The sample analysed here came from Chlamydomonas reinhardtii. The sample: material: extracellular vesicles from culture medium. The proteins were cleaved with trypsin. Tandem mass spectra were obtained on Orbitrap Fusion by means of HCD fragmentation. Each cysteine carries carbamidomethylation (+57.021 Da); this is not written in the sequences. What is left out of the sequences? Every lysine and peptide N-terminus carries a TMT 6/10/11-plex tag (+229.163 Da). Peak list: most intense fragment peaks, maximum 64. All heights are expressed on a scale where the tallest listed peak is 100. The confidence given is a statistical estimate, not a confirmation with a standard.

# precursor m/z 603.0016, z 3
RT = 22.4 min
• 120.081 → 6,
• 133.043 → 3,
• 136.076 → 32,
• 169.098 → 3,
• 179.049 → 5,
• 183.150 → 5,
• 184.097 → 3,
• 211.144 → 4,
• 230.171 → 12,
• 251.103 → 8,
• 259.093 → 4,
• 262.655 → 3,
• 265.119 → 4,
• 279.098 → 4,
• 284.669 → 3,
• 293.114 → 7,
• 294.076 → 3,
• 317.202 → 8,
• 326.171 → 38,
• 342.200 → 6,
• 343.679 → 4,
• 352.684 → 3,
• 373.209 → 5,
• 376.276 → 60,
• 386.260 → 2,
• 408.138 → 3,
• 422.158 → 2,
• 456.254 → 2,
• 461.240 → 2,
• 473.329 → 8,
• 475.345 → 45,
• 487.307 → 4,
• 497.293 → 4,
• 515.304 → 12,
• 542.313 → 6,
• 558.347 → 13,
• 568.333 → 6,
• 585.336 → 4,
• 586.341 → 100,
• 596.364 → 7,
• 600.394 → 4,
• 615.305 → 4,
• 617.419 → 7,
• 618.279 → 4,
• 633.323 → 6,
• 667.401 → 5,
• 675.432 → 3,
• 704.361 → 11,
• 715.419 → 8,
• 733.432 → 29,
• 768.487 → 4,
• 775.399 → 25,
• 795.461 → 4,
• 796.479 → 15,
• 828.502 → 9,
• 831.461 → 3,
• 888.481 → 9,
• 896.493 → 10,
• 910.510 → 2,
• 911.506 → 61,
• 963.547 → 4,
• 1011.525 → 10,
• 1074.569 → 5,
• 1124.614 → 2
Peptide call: SPTAPLDYEEVK (0.99)
Calculated monoisotopic mass: 1805.9817 Da
Matched intensity: 76%
Bond coverage: 9 of 11
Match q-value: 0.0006
Stretches of unproven order: P2-T3
Assignments: 586.341 b4, 911.506 b7, 376.276 y1, 475.345 y2, 326.171 internal-PLD, 136.076 Y immonium, 733.432 y4, 796.479 b6, 558.347 a4, 515.304 b3, 230.171 whole tag, 1011.525 y6, 896.493 y5, 715.419 y4-H2O, 251.103 internal-DY-CO, 317.202 b1, 293.114 internal-YE, 568.333 b4-H2O, 183.150 internal-PL-CO, 1074.569 b8, 265.119 internal-YE-CO, 768.487 a6, 618.279 internal-PLDYE, 497.293 b3-H2O, 279.098 internal-DY, 259.093 internal-EE, 211.144 internal-PL, 487.307 a3, 169.098 internal-AP, 408.138 internal-DYE, 422.158 internal-YEE, 386.260 a2, 1124.614 y7